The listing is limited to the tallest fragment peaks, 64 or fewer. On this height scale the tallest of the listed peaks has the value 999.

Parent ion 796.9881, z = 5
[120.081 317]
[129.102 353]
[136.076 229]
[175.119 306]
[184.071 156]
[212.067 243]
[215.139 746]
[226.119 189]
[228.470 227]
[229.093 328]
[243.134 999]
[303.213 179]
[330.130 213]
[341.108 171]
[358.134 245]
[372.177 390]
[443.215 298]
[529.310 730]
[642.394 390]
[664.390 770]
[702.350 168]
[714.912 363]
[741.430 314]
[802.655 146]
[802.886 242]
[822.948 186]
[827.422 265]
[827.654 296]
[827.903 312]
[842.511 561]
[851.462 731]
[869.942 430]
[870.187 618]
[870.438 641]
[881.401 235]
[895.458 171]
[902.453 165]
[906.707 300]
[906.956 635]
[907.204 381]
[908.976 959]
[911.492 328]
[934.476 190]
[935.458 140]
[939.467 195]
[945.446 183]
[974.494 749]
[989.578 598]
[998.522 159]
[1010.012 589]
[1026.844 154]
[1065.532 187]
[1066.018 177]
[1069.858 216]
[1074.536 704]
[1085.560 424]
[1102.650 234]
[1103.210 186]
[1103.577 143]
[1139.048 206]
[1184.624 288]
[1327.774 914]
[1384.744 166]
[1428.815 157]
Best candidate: NNEFGLVENYKEALTQQLKNEDETDRPSLESANGK 90%
Error: +0.1 ppm
Cleavages seen: 10 of 34
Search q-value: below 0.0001
Protein match: ADP-ribosylation factor-like protein 13B (ARL13B, Q3SXY8)
Location: 311-345
Taxon: Homo sapiens
Precursor neutral mass: 3979.904 Da
Identified fragments:
902.453,y9
702.350,y13²⁺
881.401,y16²⁺
945.446,y17²⁺
1066.018,y19²⁺
934.476,y25³⁺
1026.844,y27³⁺
1069.858,y28³⁺
229.093,b2
358.134,b3
129.102,y1-H2O
443.215,y9-NH3²⁺
212.067,b2-NH3
341.108,b3-NH3
802.886,b14-NH3²⁺
120.081,immonium F
136.076,immonium Y
Likely co-fragmented peptide: IEEAMDGSETPQLFTVLPEKR (3+, m/z 797.40): y1 175.119, b2 243.134, y2 303.213, b3 372.177, y4 529.310, y5 642.394, y7 842.511, y8 989.578, y11 1327.774, y12 1428.815

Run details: The biological material was derived from Homo sapiens. The sample: strain: HEK-293T; material: nuclear extract; extract: mNeonGreen-Trap immunoprecipitation. The proteins were cleaved with trypsin. Acquisition details: instrument Orbitrap Exploris 480, fragmentation HCD.